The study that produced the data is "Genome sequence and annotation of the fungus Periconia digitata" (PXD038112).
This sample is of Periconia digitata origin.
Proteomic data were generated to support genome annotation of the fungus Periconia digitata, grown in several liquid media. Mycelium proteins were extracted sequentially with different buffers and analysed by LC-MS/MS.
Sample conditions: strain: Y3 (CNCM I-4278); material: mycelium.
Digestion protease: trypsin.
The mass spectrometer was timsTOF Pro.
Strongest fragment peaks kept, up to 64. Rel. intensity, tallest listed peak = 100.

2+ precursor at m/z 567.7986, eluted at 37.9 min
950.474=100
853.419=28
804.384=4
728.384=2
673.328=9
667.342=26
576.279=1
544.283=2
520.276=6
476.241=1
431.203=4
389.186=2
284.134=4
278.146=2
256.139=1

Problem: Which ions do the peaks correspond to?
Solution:
* 520.28 = y(4)
* 667.34 = y(5)
* 853.42 = y(6)
* 950.47 = y(7)
* 389.19 = y(3)-H2O
* 576.28 = int. WFIE

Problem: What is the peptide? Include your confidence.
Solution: ALPWFIEMK - 99%

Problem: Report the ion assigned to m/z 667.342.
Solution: At m/z 667.342: y(5), corresponding to the last 5 residues (FIEMK), charge 1+.

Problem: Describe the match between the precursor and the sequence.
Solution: With a calculated m/z of 567.8044, the error comes to -10.3 ppm.

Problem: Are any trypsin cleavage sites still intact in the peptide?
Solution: There are none.